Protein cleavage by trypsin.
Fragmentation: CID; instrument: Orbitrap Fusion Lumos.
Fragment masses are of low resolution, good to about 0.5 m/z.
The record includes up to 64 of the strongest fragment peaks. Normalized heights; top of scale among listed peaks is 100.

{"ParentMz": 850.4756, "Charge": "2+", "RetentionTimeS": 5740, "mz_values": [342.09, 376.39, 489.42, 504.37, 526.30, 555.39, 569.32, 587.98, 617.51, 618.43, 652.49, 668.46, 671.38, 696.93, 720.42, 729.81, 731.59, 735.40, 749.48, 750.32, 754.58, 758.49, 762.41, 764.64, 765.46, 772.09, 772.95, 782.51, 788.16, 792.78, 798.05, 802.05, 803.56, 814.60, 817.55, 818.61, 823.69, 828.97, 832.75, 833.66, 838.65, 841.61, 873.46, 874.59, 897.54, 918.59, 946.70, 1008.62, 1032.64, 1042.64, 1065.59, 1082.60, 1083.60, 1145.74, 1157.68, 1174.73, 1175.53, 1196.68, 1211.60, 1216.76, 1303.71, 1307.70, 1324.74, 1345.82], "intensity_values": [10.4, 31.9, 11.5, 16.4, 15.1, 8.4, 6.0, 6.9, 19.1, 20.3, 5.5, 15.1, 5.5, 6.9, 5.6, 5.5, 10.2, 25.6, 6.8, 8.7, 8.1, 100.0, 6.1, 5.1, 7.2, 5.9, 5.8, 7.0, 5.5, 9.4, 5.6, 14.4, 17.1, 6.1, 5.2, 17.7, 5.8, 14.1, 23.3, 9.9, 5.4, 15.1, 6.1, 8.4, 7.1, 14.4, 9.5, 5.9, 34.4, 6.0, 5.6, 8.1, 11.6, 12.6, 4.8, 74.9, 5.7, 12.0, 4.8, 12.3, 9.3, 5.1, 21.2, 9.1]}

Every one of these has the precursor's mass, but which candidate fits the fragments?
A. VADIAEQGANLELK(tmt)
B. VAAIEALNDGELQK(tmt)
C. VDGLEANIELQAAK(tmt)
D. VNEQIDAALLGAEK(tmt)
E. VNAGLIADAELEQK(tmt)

The answer is B. Matches among the b and y ions: 8 for A, 18 for B, 2 for C, 3 for D and 7 for E.

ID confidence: 0.99
Assigned peaks: 376.39 y1, 504.37 y2, 617.51 y3, 803.56 y5, 918.59 y6, 1032.64 y7, 1145.74 y8, 1216.76 y9, 1345.82 y10, 555.39 b6, 668.46 b7, 782.51 b8, 897.54 b9, 1083.60 b11, 1196.68 b12, 1324.74 b13, 764.64 b8-18, 1065.59 b11-18, 1307.70 b13-17, 841.61 parent-18^2